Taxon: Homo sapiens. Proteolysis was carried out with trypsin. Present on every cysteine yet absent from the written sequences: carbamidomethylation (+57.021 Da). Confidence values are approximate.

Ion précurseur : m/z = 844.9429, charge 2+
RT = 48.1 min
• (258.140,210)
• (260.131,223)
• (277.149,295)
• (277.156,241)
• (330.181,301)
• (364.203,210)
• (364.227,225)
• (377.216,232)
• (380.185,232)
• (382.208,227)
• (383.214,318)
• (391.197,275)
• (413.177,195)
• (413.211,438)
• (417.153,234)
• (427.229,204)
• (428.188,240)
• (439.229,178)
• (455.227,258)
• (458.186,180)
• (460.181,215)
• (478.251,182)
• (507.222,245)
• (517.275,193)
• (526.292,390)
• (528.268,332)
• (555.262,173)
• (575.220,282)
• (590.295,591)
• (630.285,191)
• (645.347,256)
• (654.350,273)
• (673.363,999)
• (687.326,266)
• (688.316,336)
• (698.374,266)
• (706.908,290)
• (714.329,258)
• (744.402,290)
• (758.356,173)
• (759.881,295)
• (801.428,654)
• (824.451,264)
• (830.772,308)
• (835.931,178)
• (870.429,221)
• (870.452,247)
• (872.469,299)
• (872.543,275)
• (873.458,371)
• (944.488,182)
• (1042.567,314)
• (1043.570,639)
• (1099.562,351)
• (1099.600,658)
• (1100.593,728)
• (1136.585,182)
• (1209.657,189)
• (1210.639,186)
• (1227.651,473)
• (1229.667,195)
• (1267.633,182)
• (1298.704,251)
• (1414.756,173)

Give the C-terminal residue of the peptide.
Lysine, i.e. K.

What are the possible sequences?
1. YLNAGAGGIAGAFIHEK	firm, 99%

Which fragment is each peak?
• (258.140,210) y2-H2O
• (260.131,223) none
• (277.149,295) none
• (277.156,241) b2
• (330.181,301) none
• (364.203,210) none
• (364.227,225) none
• (377.216,232) none
• (380.185,232) none
• (382.208,227) none
• (383.214,318) none
• (391.197,275) b3
• (413.177,195) none
• (413.211,438) y3
• (417.153,234) none
• (427.229,204) none
• (428.188,240) none
• (439.229,178) none
• (455.227,258) none
• (458.186,180) none
• (460.181,215) none
• (478.251,182) none
• (507.222,245) none
• (517.275,193) none
• (526.292,390) y4
• (528.268,332) none
• (555.262,173) none
• (575.220,282) none
• (590.295,591) b6
• (630.285,191) b7-NH3
• (645.347,256) none
• (654.350,273) none
• (673.363,999) y5
• (687.326,266) none
• (688.316,336) none
• (698.374,266) b15-H2O^2
• (706.908,290) none
• (714.329,258) none
• (744.402,290) y6
• (758.356,173) none
• (759.881,295) none
• (801.428,654) y7
• (824.451,264) none
• (830.772,308) none
• (835.931,178) precursor-H2O^2
• (870.429,221) none
• (870.452,247) b10-H2O
• (872.469,299) y8
• (872.543,275) none
• (873.458,371) none
• (944.488,182) none
• (1042.567,314) y10
• (1043.570,639) none
• (1099.562,351) none
• (1099.600,658) y11
• (1100.593,728) y11 iso1
• (1136.585,182) none
• (1209.657,189) y13-H2O
• (1210.639,186) y13-NH3
• (1227.651,473) y13
• (1229.667,195) none
• (1267.633,182) none
• (1298.704,251) y14
• (1414.756,173) none

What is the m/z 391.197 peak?
m/z 391.197 represents b3, namely the first 3 residues (YLN), charge 1+.

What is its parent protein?
Kynureninase (KYNU, Q16719), residues 277 to 293.

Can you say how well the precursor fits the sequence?
The m/z calculates to 844.9414, so the error is +1.8 ppm.

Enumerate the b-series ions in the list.
b2, b3 and b6.